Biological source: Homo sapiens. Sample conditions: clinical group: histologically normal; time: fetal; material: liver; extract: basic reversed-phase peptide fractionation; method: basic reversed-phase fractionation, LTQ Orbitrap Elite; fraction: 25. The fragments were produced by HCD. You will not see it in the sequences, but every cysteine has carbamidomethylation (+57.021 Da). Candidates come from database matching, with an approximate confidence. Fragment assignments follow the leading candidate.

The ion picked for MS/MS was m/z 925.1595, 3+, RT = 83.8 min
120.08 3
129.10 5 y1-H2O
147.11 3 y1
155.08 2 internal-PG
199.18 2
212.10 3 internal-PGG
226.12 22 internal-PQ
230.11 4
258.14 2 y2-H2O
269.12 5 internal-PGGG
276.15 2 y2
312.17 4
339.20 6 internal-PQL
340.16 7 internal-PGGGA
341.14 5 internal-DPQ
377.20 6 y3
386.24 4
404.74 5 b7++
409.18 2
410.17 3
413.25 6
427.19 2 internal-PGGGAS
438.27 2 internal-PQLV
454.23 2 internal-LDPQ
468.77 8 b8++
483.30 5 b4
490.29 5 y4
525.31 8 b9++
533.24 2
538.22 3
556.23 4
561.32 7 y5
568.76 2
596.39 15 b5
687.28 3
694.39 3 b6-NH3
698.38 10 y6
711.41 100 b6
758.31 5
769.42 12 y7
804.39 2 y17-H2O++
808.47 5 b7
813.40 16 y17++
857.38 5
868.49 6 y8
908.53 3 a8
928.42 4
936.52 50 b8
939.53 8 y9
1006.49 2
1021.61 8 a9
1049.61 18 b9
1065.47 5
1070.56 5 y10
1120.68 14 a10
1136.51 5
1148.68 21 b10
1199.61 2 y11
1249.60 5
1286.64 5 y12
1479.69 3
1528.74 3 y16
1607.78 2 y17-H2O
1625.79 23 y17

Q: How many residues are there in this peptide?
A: 27 residues in total.

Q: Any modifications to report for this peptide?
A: None to report.

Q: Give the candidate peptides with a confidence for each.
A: RNVLLDPQLVPGGGASEMAVAHALTEK - 0.99

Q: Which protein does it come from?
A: T-complex protein 1 subunit gamma (CCT3, P49368), residues 399 to 425.

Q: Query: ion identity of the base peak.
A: The annotation at m/z 711.41 is b6, which stands for the first 6 residues (RNVLLD), charge 1+.

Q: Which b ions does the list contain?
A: b4, b5, b6, b7, b8, b9 and b10.